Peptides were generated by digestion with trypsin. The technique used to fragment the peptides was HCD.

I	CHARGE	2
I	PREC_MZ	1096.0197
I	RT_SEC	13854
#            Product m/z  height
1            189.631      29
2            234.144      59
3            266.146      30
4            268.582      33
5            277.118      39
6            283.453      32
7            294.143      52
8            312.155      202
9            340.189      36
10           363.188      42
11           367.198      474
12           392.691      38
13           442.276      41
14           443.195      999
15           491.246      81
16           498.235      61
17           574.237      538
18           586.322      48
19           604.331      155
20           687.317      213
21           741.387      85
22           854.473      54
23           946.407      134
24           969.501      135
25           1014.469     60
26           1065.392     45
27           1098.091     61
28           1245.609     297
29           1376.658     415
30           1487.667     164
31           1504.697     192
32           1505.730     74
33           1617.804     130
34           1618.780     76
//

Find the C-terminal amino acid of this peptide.
K = lysine.

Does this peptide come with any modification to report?
Yes, it carries cyclisation to pyroglutamate on the N-terminus.

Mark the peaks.
* 234.144 = y2 +SK
* 363.188 = y3 +E
* 491.246 = y4 +Q
* 604.331 = y5 +I
* 741.387 = y6 +H
* 854.473 = y7 +L
* 969.501 = y8 +D
* 1245.609 = y10 +FE
* 1376.658 = y11 +M
* 1504.697 = y12 +Q
* 1617.804 = y13 +L
* 312.155 = b3 +(pyro)-QSL
* 443.195 = b4 +M
* 574.237 = b5 +M
* 687.317 = b6 +L
* 586.322 = y5-H2O
* 294.143 = b3-H2O
* 277.118 = internal FE

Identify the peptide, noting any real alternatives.
#1 (pyro)-QSLMMLQMFEDLHIQESK, 99%

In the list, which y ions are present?
y2, y3, y4, y5, y6, y7, y8, y10, y11, y12 and y13.

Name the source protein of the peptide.
Multimerin-1 (MMRN1, Q13201), residues 556 to 573.

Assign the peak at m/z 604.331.
The annotation at m/z 604.331 is y5, which stands for the last 5 residues (IQESK), charge 1+.